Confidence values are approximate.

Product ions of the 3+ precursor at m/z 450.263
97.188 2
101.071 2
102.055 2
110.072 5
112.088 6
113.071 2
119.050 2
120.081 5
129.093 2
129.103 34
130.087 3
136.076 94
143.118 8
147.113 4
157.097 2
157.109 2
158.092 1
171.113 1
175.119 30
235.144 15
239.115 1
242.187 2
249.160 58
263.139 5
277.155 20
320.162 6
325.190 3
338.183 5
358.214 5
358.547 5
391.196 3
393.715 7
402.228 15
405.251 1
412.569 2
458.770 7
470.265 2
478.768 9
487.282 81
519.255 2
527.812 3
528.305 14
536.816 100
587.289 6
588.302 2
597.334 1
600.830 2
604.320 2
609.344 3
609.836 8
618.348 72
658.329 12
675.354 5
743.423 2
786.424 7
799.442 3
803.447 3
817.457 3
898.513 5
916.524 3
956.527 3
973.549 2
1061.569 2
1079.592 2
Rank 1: IYVGIKAGRSER (prob. 99%)
Modified residues: none
Elemental formula: C59H101N19O17
Monoisotopic mass: 1347.7623 Da
Bond coverage: 9 of 11
Protein: Vitellogenin A (VgA, A0A1L5LBJ0)
Position in protein: 840-851
Neutral mass: 1347.767 Da
Order taken from the database: G8-R9, S10-E11
Interpreted peaks:
- imm(E), 102.055
- imm(R-NH3), 112.088
- internal-VG-CO, 129.103
- imm(Y), 136.076
- internal-GI-CO, 143.118
- internal-VG, 157.097
- y1-H2O, 157.109
- y1-NH3, 158.092
- internal-GI, 171.113
- y1, 175.119
- internal-YV-CO, 235.144
- internal-IK, 242.187
- a2, 249.160
- internal-YV, 263.139
- b2, 277.155
- internal-YVG, 320.162
- y9+++, 325.190
- y6++, 338.183
- b3-H2O, 358.214
- y3, 391.196
- y7-NH3++, 393.715
- y7++, 402.228
- y11+++, 412.569
- y8++, 458.770
- y9-NH3++, 478.768
- y9++, 487.282
- y10-H2O++, 527.812
- y10-NH3++, 528.305
- y10++, 536.816
- y5-NH3, 587.289
- y5, 604.320
- y11-H2O++, 609.344
- y11-NH3++, 609.836
- y11++, 618.348
- y6-NH3, 658.329
- y6, 675.354
- y7-NH3, 786.424
- y7, 803.447
- y9-NH3, 956.527
- y9, 973.549

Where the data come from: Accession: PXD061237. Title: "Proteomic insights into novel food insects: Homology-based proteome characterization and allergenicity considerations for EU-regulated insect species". Sample conditions: material: dried whole insect powder. Proteins were subjected to digestion with trypsin. Instrument used: Q Exactive HF.